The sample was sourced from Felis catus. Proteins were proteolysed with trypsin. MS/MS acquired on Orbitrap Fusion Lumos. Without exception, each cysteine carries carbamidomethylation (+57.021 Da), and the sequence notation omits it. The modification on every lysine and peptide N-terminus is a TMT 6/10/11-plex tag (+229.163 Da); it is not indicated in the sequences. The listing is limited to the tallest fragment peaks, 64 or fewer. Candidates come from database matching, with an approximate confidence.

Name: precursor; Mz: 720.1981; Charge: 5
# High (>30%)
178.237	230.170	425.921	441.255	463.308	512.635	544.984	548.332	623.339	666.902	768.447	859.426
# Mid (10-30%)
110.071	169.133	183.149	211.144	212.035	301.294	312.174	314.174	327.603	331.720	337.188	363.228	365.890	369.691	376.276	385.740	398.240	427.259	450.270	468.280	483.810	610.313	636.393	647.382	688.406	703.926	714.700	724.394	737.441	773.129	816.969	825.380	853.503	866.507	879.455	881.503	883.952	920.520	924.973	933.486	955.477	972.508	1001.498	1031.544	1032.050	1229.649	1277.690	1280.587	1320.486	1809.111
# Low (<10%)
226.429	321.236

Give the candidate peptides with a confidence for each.
IEHKEPTLEPVVEKPESENTCSK (almost certain)

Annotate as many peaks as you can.
376.276 y1 | 463.308 y2 | 623.339 y3 | 312.174 y3(2+) | 724.394 y4 | 883.952 y11(2+) | 933.486 y12(2+) | 1031.544 y14(2+) | 483.810 b4(2+) | 548.332 b5(2+) | 365.890 b5(3+) | 398.240 b6(3+) | 647.382 b7(2+) | 703.926 b8(2+) | 768.447 b9(2+) | 512.635 b9(3+) | 816.969 b10(2+) | 544.984 b10(3+) | 866.507 b11(2+) | 773.129 b14(3+) | 920.520 b18(3+) | 924.973 y12-NH3(2+) | 110.071 imm H | 230.170 tag ion | 1032.050 y14(2+) 13C

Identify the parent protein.
BAT2 N-terminal domain-containing protein (PRRC2C, A0ABI7WD04), residues 603 to 625.

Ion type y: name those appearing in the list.
y1, y2, y3, y4, y11, y12 and y14.

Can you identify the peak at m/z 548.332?
Assignment for m/z 548.332: b5(2+), i.e. the first 5 residues (IEHKE), charge 2+.